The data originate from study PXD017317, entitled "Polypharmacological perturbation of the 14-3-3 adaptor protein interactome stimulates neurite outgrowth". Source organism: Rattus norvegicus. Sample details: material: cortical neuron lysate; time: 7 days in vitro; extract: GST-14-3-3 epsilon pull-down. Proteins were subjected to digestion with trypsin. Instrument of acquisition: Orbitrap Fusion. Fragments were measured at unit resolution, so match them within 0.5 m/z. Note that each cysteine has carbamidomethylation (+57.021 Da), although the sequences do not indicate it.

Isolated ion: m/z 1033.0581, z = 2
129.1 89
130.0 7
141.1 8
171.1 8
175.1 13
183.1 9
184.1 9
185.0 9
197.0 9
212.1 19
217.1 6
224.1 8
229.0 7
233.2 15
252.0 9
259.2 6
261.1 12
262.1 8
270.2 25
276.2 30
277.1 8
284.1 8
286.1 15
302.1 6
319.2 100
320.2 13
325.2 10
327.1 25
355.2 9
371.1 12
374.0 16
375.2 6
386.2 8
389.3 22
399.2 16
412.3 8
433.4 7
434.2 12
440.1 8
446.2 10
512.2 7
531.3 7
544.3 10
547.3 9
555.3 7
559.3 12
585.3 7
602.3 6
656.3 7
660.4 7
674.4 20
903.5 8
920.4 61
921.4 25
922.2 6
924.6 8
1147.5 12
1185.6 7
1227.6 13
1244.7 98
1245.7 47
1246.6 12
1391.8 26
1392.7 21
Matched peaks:
175.1 → y1 +R
262.1 → y2 +S
319.2 → y3 +G
434.2 → y4 +D
547.3 → y5 +I
660.4 → y6 +L
920.4 → y8 +PY
1147.5 → y10 +NL
1244.7 → y11 +P
1391.8 → y12 +F
276.2 → b2 +FK
389.3 → b3 +L
446.2 → b4 +G
559.3 → b5 +L
674.4 → b6 +D
302.1 → y3-NH3
903.5 → y8-NH3
1227.6 → y11-NH3
259.2 → b2-NH3
371.1 → b3-H2O
656.3 → b6-H2O
531.3 → a5
921.4 → y8 iso1
1245.7 → y11 iso1
1392.7 → y12 iso1
Proposed peptide: FKLGLDFPNLPYLIDGSR [0.99]
Modifications: none | Precursor mass error: -1.3 ppm | Share of listed intensity explained: 55% | Observed mass: 2064.102 Da | Order not shown by the fragments: F1-K2, N9-L10, P11-Y12